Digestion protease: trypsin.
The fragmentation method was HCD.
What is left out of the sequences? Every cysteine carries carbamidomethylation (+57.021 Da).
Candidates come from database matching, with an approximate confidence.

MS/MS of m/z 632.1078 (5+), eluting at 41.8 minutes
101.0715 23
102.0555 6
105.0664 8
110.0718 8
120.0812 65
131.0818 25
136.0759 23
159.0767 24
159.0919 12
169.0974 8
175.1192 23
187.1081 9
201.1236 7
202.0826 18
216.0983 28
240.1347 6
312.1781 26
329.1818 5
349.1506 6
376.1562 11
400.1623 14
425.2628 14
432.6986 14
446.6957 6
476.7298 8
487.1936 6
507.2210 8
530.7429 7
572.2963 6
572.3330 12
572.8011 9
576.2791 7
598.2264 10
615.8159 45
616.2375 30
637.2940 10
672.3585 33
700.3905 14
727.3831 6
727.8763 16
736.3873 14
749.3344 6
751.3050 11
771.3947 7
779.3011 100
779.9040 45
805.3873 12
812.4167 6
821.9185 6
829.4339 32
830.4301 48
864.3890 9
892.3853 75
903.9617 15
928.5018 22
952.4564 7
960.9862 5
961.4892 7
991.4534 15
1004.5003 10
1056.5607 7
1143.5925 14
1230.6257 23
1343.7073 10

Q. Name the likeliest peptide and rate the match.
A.
#1 DFHSEYIVSASNFTSQLSSQVEQFLHR (very strong, 99%)

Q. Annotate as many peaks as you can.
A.
* 101.0715 = imm Q
* 102.0555 = imm E
* 110.0718 = imm H
* 120.0812 = imm F
* 131.0818 = internal-SA-CO
* 136.0759 = imm Y
* 159.0767 = internal-SA
* 169.0974 = internal-VS-H2O
* 175.1192 = y1
* 187.1081 = internal-VS
* 201.1236 = internal-LS
* 202.0826 = internal-SN
* 216.0983 = internal-SQ
* 312.1781 = y2
* 329.1818 = internal-SQL
* 349.1506 = internal-SNF
* 400.1623 = b3
* 425.2628 = y3
* 446.6957 = b7++
* 487.1936 = b4
* 530.7429 = b9-H2O++
* 572.2963 = y9++
* 572.3330 = y4
* 572.8011 = y9++ iso1
* 598.2264 = b5-H2O
* 615.8159 = y10++
* 616.2375 = b5
* 672.3585 = y11++
* 700.3905 = y5
* 727.3831 = y12-H2O++
* 727.8763 = y12-NH3++
* 736.3873 = y12++
* 749.3344 = b13++
* 751.3050 = a6
* 771.3947 = y13-NH3++
* 779.3011 = b6
* 779.9040 = y13++
* 821.9185 = y14-NH3++
* 829.4339 = y6
* 830.4301 = y14++
* 864.3890 = a7
* 892.3853 = b7
* 903.9617 = y15++
* 928.5018 = y7
* 960.9862 = y16++
* 961.4892 = y16++ iso1
* 991.4534 = b8
* 1004.5003 = y17++
* 1056.5607 = y8
* 1143.5925 = y9
* 1230.6257 = y10
* 1343.7073 = y11